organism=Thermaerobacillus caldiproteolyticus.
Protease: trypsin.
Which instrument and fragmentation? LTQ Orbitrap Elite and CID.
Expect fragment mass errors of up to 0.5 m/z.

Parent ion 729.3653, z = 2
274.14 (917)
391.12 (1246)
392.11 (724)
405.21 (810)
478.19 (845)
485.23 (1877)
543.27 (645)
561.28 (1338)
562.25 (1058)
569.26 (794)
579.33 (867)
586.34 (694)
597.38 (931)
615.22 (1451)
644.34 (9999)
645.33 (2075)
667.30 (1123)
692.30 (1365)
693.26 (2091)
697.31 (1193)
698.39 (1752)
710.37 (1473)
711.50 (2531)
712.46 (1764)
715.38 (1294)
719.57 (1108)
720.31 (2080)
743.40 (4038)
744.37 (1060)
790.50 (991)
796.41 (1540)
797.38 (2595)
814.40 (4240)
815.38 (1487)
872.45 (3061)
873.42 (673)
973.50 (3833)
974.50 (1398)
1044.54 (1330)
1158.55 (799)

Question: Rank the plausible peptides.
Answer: DALNATEVPAATER (confidence 99%)

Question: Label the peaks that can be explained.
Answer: 644.34 [y6], 814.40 [b8], 743.40 [y7], 973.50 [y9], 872.45 [y8], 797.38 [b8-NH3], 720.31 [precursor-H2O^2], 645.33 [y6+i], 485.23 [b5], 698.39 [b7-NH3], 796.41 [b8-H2O], 815.38 [b8+i], 974.50 [y9+i], 1044.54 [y10], 715.38 [b7], 697.31 [b7-H2O], 744.37 [y7+i], 405.21 [y3], 1158.55 [y11], 569.26 [b6-NH3], 586.34 [b6], 873.42 [y8+i]